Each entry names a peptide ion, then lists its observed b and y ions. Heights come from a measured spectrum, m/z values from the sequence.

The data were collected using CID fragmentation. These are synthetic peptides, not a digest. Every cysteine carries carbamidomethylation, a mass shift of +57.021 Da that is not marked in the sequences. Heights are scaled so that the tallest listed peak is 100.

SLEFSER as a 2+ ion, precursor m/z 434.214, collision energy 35
BEGIN PEAKS
175.1190 : 1.9 (y1),
201.1234 : 35.9 (b2),
304.1616 : 2.3 (y2),
330.1660 : 15.3 (b3),
334.1559 : 3.7 (y5++),
391.1936 : 13.8 (y3),
477.2344 : 4.6 (b4),
538.2620 : 39.5 (y4),
564.2664 : 1.0 (b5),
667.3046 : 100.0 (y5),
693.3090 : 0.7 (b6),
780.3887 : 0.2 (y6)
END PEAKS

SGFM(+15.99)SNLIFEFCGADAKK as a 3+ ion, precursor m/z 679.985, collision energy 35
BEGIN PEAKS
231.1396 : 1.3 (y4++),
275.2078 : 1.5 (y2),
292.1292 : 7.6 (b3),
295.1689 : 1.6 (y6++),
346.2449 : 3.8 (y3),
375.1842 : 2.9 (y7++),
439.1646 : 10.2 (b4),
448.7184 : 2.1 (y8++),
461.2718 : 2.3 (y4),
513.2397 : 3.1 (y9++),
526.1966 : 1.3 (b5),
532.3090 : 1.4 (y5),
586.7739 : 6.5 (y10++),
589.3304 : 4.9 (y6),
640.2396 : 2.2 (b6),
643.3159 : 11.6 (y11++),
699.8579 : 5.8 (y12++),
749.3610 : 5.0 (y7),
753.3236 : 3.1 (b7),
756.8794 : 16.2 (y13++),
800.3954 : 93.1 (y14++),
866.4077 : 9.9 (b8),
873.9131 : 100.0 (y15++),
896.4294 : 5.6 (y8),
946.4213 : 2.6 (b17++),
947.4473 : 16.8 (y16++),
975.9581 : 3.1 (y17++),
1013.4761 : 1.4 (b9),
1025.4720 : 2.5 (y9),
1142.5187 : 1.8 (b10),
1172.5405 : 4.0 (y10),
1285.6245 : 0.5 (y11),
1289.5870 : 0.2 (b11),
1449.6177 : 0.1 (b12),
1506.6392 : 0.1 (b13),
1692.7032 : 0.1 (b15),
1763.7404 : 0.1 (b16)
END PEAKS

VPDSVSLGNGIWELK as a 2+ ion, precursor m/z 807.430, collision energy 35
BEGIN PEAKS
260.1969 : 5.3 (y2),
312.1554 : 3.4 (b3),
389.2395 : 5.1 (y3),
399.1874 : 10.7 (b4),
430.2372 : 0.2 (y7++),
498.2558 : 8.2 (b5),
515.2900 : 0.5 (y9++),
558.8060 : 0.6 (y10++),
575.3188 : 21.9 (y4),
585.2878 : 6.0 (b6),
608.3402 : 1.8 (y11++),
688.4028 : 2.6 (y5),
698.3719 : 12.3 (b7),
709.3698 : 1.1 (y13++),
745.4243 : 15.2 (y6),
755.3934 : 4.3 (b8),
757.8961 : 86.0 (y14++),
859.4672 : 14.7 (y7),
869.4363 : 4.0 (b9),
916.4887 : 100.0 (y8),
926.4578 : 2.6 (b10),
1029.5728 : 54.9 (y9),
1039.5419 : 13.9 (b11),
1116.6047 : 95.9 (y10),
1215.6732 : 15.9 (y11),
1225.6212 : 5.1 (b12),
1302.7052 : 16.5 (y12),
1354.6637 : 18.6 (b13),
1417.7322 : 13.3 (y13),
1467.7478 : 10.0 (b14),
1514.7849 : 1.6 (y14)
END PEAKS

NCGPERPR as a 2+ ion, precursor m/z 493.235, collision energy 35
BEGIN PEAKS
175.1190 : 4.5 (y1),
272.1717 : 11.2 (y2),
275.0808 : 7.2 (b2),
279.1613 : 0.5 (y4++),
327.6877 : 2.1 (y5++),
332.1023 : 3.3 (b3),
356.1985 : 10.6 (y6++),
357.6530 : 100.0 (b6++),
406.1794 : 3.8 (b7++),
428.2728 : 15.8 (y3),
429.1551 : 5.3 (b4),
436.2138 : 11.2 (y7++),
557.3154 : 1.1 (y4),
558.1977 : 5.3 (b5),
654.3682 : 3.1 (y5),
711.3896 : 6.5 (y6),
714.2988 : 7.3 (b6),
811.3516 : 3.3 (b7),
871.4203 : 0.4 (y7)
END PEAKS

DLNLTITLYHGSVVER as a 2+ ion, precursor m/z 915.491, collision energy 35
BEGIN PEAKS
304.1616 : 1.0 (y2),
343.1612 : 9.1 (b3),
403.2299 : 4.2 (y3),
456.2453 : 6.9 (b4),
502.2984 : 3.2 (y4),
530.2827 : 0.9 (y9++),
557.2930 : 8.7 (b5),
580.8066 : 2.9 (y10++),
589.3304 : 8.2 (y5),
592.8192 : 0.2 (b10++),
621.3299 : 1.7 (b11++),
637.3486 : 4.4 (y11++),
646.3519 : 52.2 (y6),
664.8459 : 0.8 (b12++),
670.3770 : 3.0 (b6),
687.8724 : 10.8 (y12++),
714.3801 : 0.6 (b13++),
744.4145 : 11.5 (y13++),
771.4247 : 6.5 (b7),
783.4108 : 67.0 (y7),
801.4359 : 21.3 (y14++),
828.4356 : 0.9 (b15++),
884.5088 : 10.6 (b8),
946.4741 : 89.5 (y8),
1047.5721 : 6.0 (b9),
1059.5582 : 34.8 (y9),
1160.6058 : 100.0 (y10),
1184.6310 : 23.8 (b10),
1241.6525 : 6.6 (b11),
1273.6899 : 37.1 (y11),
1328.6844 : 2.8 (b12),
1374.7375 : 29.6 (y12),
1427.7529 : 4.8 (b13),
1487.8217 : 2.9 (y13),
1526.8213 : 3.5 (b14),
1601.8646 : 0.9 (y14),
1655.8639 : 6.0 (b15)
END PEAKS

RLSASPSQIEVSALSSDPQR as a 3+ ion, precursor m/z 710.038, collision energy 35
BEGIN PEAKS
258.1323 : 0.9 (y4++),
258.1505 : 0.9 (b5++),
270.1924 : 1.8 (b2),
303.1775 : 3.1 (y2),
345.1643 : 0.8 (y6++),
350.1928 : 0.7 (b7++),
357.2245 : 1.9 (b3),
400.2303 : 54.2 (y3),
414.2221 : 0.7 (b8++),
428.2616 : 4.1 (b4),
437.2249 : 2.4 (y8++),
515.2573 : 69.8 (y4),
515.2936 : 69.8 (b5),
530.2751 : 8.3 (y10++),
535.2855 : 12.5 (b10++),
584.8196 : 18.7 (b11++),
594.7964 : 3.7 (y11++),
602.2892 : 65.4 (y5),
612.3464 : 2.1 (b6),
628.3357 : 22.2 (b12++),
651.3384 : 4.5 (y12++),
663.8542 : 17.1 (b13++),
689.3213 : 77.7 (y6),
699.3784 : 10.5 (b7),
715.3677 : 0.8 (y13++),
720.3963 : 42.1 (b14++),
763.9123 : 95.6 (b15++),
802.4053 : 40.2 (y7),
807.4101 : 38.1 (y15++),
807.4283 : 38.1 (b16++),
827.4370 : 4.8 (b8),
864.9418 : 100.0 (b17++),
873.4424 : 10.3 (y8),
886.4447 : 6.3 (y17++),
913.4681 : 6.6 (b18++),
929.9607 : 1.5 (y18++),
940.5211 : 4.8 (b9),
960.4745 : 11.9 (y9),
977.4974 : 22.5 (b19++),
986.5027 : 0.4 (y19++),
1059.5430 : 4.7 (y10),
1069.5636 : 5.9 (b10),
1168.6321 : 4.2 (b11),
1188.5854 : 0.9 (y11),
1255.6641 : 1.0 (b12),
1301.6696 : 0.2 (y12),
1326.7012 : 1.5 (b13),
1429.7281 : 0.1 (y13),
1439.7853 : 0.2 (b14)
END PEAKS

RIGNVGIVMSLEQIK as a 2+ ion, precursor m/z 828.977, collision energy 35
BEGIN PEAKS
260.1969 : 22.9 (y2),
270.1924 : 5.6 (b2),
327.2139 : 3.4 (b3),
355.7190 : 8.6 (b7++),
388.2554 : 25.2 (y3),
405.2532 : 19.8 (b8++),
441.2568 : 33.8 (b4),
474.2652 : 15.7 (y8++),
514.2895 : 22.0 (b10++),
517.2980 : 31.0 (y4),
530.8072 : 10.3 (y9++),
540.3253 : 35.8 (b5),
559.3179 : 13.5 (y10++),
597.3467 : 25.0 (b6),
608.8521 : 22.7 (y11++),
630.3821 : 34.6 (y5),
635.3528 : 41.3 (b12++),
694.3843 : 18.5 (y13++),
699.3821 : 39.6 (b13++),
710.4308 : 95.9 (b7),
717.4141 : 38.4 (y6),
755.9241 : 57.8 (b14++),
809.4992 : 91.7 (b8),
848.4546 : 23.4 (y7),
940.5397 : 91.9 (b9),
947.5230 : 47.3 (y8),
1027.5717 : 49.8 (b10),
1060.6071 : 8.5 (y9),
1117.6285 : 24.5 (y10),
1140.6558 : 70.2 (b11),
1216.6970 : 15.6 (y11),
1269.6984 : 92.5 (b12),
1330.7399 : 2.7 (y12),
1387.7614 : 3.6 (y13),
1397.7570 : 100.0 (b13),
1500.8455 : 6.8 (y14),
1510.8411 : 57.8 (b14)
END PEAKS

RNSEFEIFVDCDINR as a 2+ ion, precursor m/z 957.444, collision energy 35
BEGIN PEAKS
271.1513 : 0.5 (b2),
289.1619 : 1.2 (y2),
358.1833 : 1.2 (b3),
402.2459 : 37.6 (y3),
438.7141 : 0.2 (b7++),
446.2031 : 0.1 (y7++),
487.2259 : 9.0 (b4),
512.2484 : 0.2 (b8++),
517.2729 : 1.5 (y4),
561.7825 : 0.3 (b9++),
576.2793 : 0.1 (y9++),
619.2960 : 0.4 (b10++),
634.2944 : 2.4 (b5),
640.8006 : 0.2 (y10++),
677.3035 : 98.3 (y5),
699.3113 : 0.7 (b11++),
714.3348 : 0.7 (y11++),
756.8248 : 0.6 (b12++),
763.3369 : 20.5 (b6),
792.3305 : 7.6 (y6),
813.3669 : 0.4 (b13++),
822.3721 : 2.1 (y13++),
870.3883 : 0.5 (b14++),
876.4210 : 12.5 (b7),
879.3936 : 0.5 (y14++),
891.3989 : 4.0 (y7),
1023.4894 : 7.5 (b8),
1038.4673 : 8.3 (y8),
1122.5579 : 11.6 (b9),
1151.5514 : 17.6 (y9),
1237.5848 : 100.0 (b10),
1280.5940 : 2.7 (y10),
1397.6155 : 1.4 (b11),
1427.6624 : 9.6 (y11),
1512.6423 : 33.5 (b12),
1556.7050 : 1.4 (y12),
1625.7264 : 2.9 (b13),
1643.7369 : 3.6 (y13),
1739.7694 : 5.2 (b14),
1757.7799 : 4.5 (y14)
END PEAKS

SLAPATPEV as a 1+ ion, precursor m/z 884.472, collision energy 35
BEGIN PEAKS
247.1288 : 0.1 (y2),
272.1605 : 0.2 (b3),
344.1816 : 20.4 (y3),
369.2133 : 0.6 (b4),
440.2504 : 1.1 (b5),
445.2293 : 7.2 (y4),
516.2664 : 0.1 (y5),
541.2980 : 57.5 (b6),
613.3192 : 100.0 (y6),
638.3508 : 1.2 (b7),
684.3563 : 27.2 (y7),
767.3934 : 12.7 (b8),
797.4404 : 0.2 (y8)
END PEAKS